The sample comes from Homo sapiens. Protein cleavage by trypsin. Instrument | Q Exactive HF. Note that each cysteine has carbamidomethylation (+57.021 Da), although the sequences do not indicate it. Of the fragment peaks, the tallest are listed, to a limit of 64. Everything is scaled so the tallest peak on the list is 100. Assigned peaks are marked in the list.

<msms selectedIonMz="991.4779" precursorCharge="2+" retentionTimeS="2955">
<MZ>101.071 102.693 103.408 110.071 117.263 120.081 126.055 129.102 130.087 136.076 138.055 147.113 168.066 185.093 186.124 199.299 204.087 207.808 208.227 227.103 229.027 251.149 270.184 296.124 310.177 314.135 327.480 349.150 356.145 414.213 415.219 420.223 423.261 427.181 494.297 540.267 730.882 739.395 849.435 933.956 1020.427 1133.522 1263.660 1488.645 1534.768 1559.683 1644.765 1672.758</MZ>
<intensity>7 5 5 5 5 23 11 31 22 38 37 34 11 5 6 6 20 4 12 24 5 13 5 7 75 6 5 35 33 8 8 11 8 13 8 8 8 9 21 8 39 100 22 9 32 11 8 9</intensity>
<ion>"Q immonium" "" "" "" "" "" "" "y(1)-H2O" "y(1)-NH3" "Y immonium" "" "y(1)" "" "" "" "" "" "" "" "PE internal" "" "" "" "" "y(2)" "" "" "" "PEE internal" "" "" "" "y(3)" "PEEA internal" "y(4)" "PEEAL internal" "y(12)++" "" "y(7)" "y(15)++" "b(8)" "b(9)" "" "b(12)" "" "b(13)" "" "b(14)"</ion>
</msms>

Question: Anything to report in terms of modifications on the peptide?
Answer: No modification to report.

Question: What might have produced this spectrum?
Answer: DYQDVRNEIPEEALYK
Confidence: very strong
Next best: -

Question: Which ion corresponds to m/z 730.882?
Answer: The peak at m/z 730.882 comes from y(12)++, that is, the last 12 residues (VRNEIPEEALYK), charge 2+.

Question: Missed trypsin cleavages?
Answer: n = 1; after R6.

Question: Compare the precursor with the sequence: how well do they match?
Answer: The calculated m/z comes out at 991.4787, for an error of -0.8 ppm.